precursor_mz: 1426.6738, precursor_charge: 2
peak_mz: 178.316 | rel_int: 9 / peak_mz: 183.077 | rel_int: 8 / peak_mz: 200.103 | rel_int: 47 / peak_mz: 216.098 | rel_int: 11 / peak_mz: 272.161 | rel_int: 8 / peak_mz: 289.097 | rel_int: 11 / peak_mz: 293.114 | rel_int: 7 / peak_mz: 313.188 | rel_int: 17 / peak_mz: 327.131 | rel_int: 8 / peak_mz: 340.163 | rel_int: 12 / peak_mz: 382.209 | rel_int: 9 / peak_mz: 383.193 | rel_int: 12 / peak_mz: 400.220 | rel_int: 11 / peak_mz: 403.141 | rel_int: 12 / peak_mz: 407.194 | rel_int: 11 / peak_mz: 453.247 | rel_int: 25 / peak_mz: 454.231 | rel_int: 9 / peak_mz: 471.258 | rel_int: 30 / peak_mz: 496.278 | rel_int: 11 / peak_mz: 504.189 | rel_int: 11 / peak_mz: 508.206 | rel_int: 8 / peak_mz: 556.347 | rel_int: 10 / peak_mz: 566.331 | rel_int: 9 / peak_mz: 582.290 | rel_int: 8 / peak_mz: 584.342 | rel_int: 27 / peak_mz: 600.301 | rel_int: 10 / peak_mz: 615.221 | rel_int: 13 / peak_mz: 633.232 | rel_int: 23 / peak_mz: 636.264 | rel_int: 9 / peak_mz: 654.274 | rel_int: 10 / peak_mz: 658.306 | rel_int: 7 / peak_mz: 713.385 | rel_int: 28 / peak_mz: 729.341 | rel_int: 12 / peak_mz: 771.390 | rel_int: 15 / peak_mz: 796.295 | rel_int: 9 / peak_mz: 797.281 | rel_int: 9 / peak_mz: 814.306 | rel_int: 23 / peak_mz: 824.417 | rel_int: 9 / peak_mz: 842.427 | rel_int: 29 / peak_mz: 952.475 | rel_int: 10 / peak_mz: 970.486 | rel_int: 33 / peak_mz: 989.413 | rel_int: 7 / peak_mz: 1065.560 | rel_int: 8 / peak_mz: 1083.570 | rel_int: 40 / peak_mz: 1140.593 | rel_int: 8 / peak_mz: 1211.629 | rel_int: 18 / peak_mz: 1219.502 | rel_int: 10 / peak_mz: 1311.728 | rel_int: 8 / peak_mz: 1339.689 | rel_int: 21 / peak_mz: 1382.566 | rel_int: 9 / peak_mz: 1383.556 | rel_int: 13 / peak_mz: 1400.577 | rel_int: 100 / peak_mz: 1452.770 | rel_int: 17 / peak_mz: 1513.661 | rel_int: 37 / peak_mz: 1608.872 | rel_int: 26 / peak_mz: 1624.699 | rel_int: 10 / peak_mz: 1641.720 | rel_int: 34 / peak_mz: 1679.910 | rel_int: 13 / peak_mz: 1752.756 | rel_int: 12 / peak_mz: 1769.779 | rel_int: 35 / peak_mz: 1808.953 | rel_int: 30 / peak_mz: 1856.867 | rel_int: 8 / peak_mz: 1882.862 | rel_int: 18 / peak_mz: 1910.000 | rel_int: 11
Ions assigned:
654.274: y5
814.306: y6
1400.577: y11
1513.661: y12
1641.720: y13
1769.779: y14
1882.862: y15
200.103: b2
313.188: b3
400.220: b4
471.258: b5
584.342: b6
713.385: b7
842.427: b8
970.486: b9
1083.570: b10
1211.629: b11
1339.689: b12
1452.770: b13
1608.872: b14
1679.910: b15
1808.953: b16
1910.000: b17
293.114: y2-H2O
508.206: y4-H2O
636.264: y5-H2O
796.295: y6-H2O
797.281: y6-NH3
1382.566: y11-H2O
1383.556: y11-NH3
1624.699: y13-NH3
1752.756: y14-NH3
183.077: b2-NH3
382.209: b4-H2O
383.193: b4-NH3
453.247: b5-H2O
454.231: b5-NH3
566.331: b6-H2O
824.417: b8-H2O
952.475: b9-H2O
1065.560: b10-H2O
556.347: a6
216.098: int NT
272.161: int ISA
289.097: int C[Carbamidomethyl]Q
403.141: int C[Carbamidomethyl]QN
504.189: int C[Carbamidomethyl]QNT
Candidate: AQISALEEQLQQIRAETEC[Carbamidomethyl]QNTEY (very high)
Chemical formula: C118H190N34O46S | Calculated monoisotopic mass: 2851.3294 Da | Error: +1.3 ppm | Share of listed intensity explained: 83% | From protein: Keratin, type I cytoskeletal 10 (KRT10, P13645) | Position in protein: 409-432 | Taxon: Homo sapiens | Neutral mass: 2851.333 Da

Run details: The sample was obtained from Homo sapiens. Sample details: method: Orbitrap Fusion Lumos, chymotrypsin digest, EThcD. Protease used: chymotrypsin. Frag. method: HCD.